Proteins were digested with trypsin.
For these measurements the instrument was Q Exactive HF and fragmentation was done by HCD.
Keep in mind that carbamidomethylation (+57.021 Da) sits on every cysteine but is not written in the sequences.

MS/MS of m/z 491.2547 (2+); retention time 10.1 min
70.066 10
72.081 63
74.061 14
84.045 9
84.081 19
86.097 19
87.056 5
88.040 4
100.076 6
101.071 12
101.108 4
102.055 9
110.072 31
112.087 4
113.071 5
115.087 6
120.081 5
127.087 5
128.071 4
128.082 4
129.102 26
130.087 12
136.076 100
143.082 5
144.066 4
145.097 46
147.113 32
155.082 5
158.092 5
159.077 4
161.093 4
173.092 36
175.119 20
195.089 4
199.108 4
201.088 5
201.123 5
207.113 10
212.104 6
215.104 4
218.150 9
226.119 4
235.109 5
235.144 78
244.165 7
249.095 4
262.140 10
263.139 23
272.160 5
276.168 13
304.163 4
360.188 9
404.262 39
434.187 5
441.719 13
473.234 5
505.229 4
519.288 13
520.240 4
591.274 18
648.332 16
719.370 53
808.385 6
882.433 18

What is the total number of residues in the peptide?
Number of residues: 8.

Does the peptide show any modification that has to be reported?
None to report.

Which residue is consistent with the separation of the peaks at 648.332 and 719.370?
For a gap of 71.038, the match is alanine (A), with residue mass 71.037.

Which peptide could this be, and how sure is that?
VYAEDTRK
Estimated probability: 0.99

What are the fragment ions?
y1 147.113, y3 404.262, y4 519.288, y5 648.332, y6 719.370, y6^2 360.188, y7 882.433, y7^2 441.719, b2 263.139, y1-18 129.102, y1-17 130.087, a2 235.144, AE-28 internal 173.092, AE internal 201.088, YA-28 internal 207.113, YA internal 235.109, imm. V 72.081, imm. T 74.061, imm. E-18 84.045, imm. K-17 84.081, imm. D 88.040, imm. K 101.108, imm. E 102.055, imm. R-17 112.087, imm. Y 136.076

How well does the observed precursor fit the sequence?
theoretical_mz=491.2536; error=+2.2 ppm.

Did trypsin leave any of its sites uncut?
1, after R7.